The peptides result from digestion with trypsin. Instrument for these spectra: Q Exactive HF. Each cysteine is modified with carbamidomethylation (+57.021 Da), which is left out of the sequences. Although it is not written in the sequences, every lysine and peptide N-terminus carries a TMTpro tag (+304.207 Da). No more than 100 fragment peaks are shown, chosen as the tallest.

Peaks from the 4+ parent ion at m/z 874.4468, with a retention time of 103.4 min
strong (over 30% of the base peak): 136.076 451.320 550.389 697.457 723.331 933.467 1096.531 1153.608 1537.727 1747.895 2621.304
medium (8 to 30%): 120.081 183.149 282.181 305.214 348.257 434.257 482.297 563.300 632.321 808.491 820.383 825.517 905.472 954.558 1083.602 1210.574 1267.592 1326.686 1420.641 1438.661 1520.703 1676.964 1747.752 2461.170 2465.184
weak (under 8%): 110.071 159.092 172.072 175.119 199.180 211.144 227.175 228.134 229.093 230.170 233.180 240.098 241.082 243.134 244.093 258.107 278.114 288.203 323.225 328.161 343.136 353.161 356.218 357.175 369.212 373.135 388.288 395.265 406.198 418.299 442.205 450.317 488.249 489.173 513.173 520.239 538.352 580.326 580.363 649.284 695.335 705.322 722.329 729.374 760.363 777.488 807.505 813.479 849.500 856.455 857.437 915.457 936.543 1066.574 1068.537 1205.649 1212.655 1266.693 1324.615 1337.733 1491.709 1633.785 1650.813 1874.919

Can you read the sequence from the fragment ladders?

The precursor, m/z 874.4468 with charge state 4+, has neutral mass 3493.758 Da.

y-ion series, C-terminus onward, starting at 19.018 (water plus a proton):
y1 451.320: +432.302 = K(+304.21)
y2 550.389: +99.069 = V
y3 697.457: +147.068 = F
y4 825.517: +128.060 = Q
y5 954.558: +129.041 = E
y6 1083.602: +129.044 = E
y7 1212.655: +129.053 = E
y8 1326.686: +114.031 = N
Taking the last y ion from MH+ leaves 2168.08 = a stretch of undetermined residues

From the N-terminus, the b series, with one proton (1.007) as its origin:
b1 434.257: +433.250 = E with the terminal +304.21
b2 563.300: +129.043 = E
b3 723.331: +160.031 = C(+57.02)
b4 820.383: +97.052 = P
b5 933.467: +113.084 = L/I
b6 1096.531: +163.064 = Y
b7 1210.574: +114.043 = N
b8 1267.592: +57.018 = G
b9 1324.615: +57.023 = G
b10 1438.661: +114.046 = N
b11 1537.727: +99.066 = V
b12 1650.813: +113.086 = L/I

The complement of y 1326.686 lies 518.27 from b 1650.813: a stretch of undetermined residues

That gives EECPLYNGGNVL[518.27 Da]NEEEQFVK; these steps do not settle the rest. Read L as L or I.

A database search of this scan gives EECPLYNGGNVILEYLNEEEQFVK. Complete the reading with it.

518.27: LEYL, 518.274 by calculation
Its calculated mass is 3493.757 Da, and the precursor gives 3493.758.

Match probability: 0.99
Ion assignments:
ion	m/z
y(1) +K	451.320
y(2) +V	550.389
y(3) +F	697.457
y(4) +Q	825.517
y(5) +E	954.558
y(6) +E	1083.602
y(7) +E	1212.655
y(8) +N	1326.686
b(1) +E	434.257
b(2) +E	563.300
b(3) +C	723.331
b(4) +P	820.383
b(5) +L	933.467
b(6) +Y	1096.531
b(7) +N	1210.574
b(8) +G	1267.592
b(9) +G	1324.615
b(10) +N	1438.661
b(11) +V	1537.727
b(12) +I	1650.813
y(4)-H2O	807.505
y(4)-NH3	808.491
y(5)-H2O	936.543
y(6)-NH3	1066.574
y(11)-H2O++	857.437
b(3)-H2O	705.322
b(5)-H2O	915.457
b(10)-H2O	1420.641
b(11)-NH3	1520.703
b(12)-NH3	1633.785
b(14)-H2O	1874.919
a(3)	695.335
a(5)	905.472
a(6)	1068.537
parent++	1747.895
int NG	172.072
int PL-CO	183.149
int IL-CO	199.180
int PL	211.144
int IL	227.175
int LN	228.134
int NGG	229.093
int EQ-H2O	240.098
int LE	243.134
int NE	244.093
int EQ	258.107
int YN	278.114
int GGNV	328.161
int NGGN	343.136
int ILE	356.218
int LNE	357.175
int NEE	373.135
int LEY	406.198
int PLYN	488.249
int EYLN	520.239
immonium F	120.081
immonium Y	136.076
whole tag	305.214